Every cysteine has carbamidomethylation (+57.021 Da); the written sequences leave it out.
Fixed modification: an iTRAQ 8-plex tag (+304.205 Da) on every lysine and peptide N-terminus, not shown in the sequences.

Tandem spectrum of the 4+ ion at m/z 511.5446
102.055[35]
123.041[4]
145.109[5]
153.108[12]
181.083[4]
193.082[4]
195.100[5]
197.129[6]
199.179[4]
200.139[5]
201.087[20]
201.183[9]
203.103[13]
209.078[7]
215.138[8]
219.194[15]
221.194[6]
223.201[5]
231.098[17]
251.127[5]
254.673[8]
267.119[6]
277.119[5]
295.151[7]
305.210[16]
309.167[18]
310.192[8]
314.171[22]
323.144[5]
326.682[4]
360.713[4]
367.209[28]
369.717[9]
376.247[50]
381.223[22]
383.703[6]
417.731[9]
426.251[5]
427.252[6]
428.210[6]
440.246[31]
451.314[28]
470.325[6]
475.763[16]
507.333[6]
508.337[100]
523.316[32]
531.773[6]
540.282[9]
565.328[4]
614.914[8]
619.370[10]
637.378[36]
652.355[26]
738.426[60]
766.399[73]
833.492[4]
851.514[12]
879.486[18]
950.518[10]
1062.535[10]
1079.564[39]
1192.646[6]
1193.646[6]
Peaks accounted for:
- y(1) +K, 451.314
- y(2) +G, 508.337
- y(2)++, 254.673
- y(3) +E, 637.378
- y(4) +T, 738.426
- y(4)++, 369.717
- y(5) +I, 851.514
- y(12)++++, 417.731
- b(1) +A, 376.247
- b(2) +F, 523.316
- b(3) +E, 652.355
- b(4) +N, 766.399
- b(5) +I, 879.486
- b(6) +A, 950.518
- b(7) +E, 1079.564
- b(8) +I, 1192.646
- y(3)-H2O, 619.370
- y(3)-H2O++, 310.192
- y(4)-H2O++, 360.713
- y(5)-H2O, 833.492
- b(7)-NH3, 1062.535
- int. IT-H2O, 197.129
- int. AE, 201.087
- int. TE-CO, 203.103
- int. IT, 215.138
- int. TE, 231.098
- int. FE, 277.119
- int. IAE, 314.171
- int. IAEI, 427.252
- int. ENIA, 428.210
- Imm-E, 102.055
- tag ion, 305.210
- b(8) 13C, 1193.646
Proposed peptide: AFENIAEIITEGK
Est. probability: 99%
Calculated mass: 2042.1509 Da
Mass error: -0.8 ppm
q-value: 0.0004
Protein match: Uncharacterized protein (PTTT1_LOCUS22886, A0A8J9SVZ9)
Location: 120-132
Species: Phaeodactylum tricornutum
Neutral mass: 2042.149 Da

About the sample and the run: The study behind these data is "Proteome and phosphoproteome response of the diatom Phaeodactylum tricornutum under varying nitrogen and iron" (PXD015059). Species sampled: Phaeodactylum tricornutum. The sample: material: cells. Proteins were digested with trypsin. Tandem mass spectra were obtained on LTQ Orbitrap Velos.